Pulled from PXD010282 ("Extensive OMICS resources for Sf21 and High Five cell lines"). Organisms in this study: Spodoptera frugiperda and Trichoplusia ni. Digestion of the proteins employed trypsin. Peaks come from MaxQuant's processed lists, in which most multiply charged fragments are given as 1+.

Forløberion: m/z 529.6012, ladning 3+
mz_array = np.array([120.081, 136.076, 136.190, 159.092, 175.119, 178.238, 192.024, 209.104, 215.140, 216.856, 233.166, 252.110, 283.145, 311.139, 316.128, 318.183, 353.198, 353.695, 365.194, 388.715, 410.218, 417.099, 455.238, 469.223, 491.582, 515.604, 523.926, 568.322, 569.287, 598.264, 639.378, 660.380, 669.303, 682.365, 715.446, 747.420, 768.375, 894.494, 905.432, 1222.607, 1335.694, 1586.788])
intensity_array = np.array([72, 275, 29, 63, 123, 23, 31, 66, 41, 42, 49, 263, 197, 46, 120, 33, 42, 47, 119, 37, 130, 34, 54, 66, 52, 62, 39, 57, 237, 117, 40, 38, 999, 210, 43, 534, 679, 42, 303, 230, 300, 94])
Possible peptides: {"[+43.0058]-AHIFGLHVAEYMR": "fairly high"}
PTMs: carbamylation on the N-terminus
Chemical formula: C72H107N21O18S
Calculated monoisotopic mass: 1585.7824 Da
Precursor mass error: -0.4 ppm
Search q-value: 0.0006
Observed mass: 1585.782 Da
Residues the ladder does not order: A1-H2, F4-G5, Y11-M12
Identified fragments: Imm-F (120.081), Imm-Y (136.076), y1 (175.119), b2 (252.110), internal IFG (318.183), b3 (365.194), b7²⁺ (410.218), internal HIFG (455.238), y3 (469.223), precursor-NH3³⁺ (523.926), b5 (569.287), y4 (598.264), y5 (669.303), b6 (682.365), y6 (768.375), y7 (905.432), y10 (1222.607), y11 (1335.694), precursor (1586.788)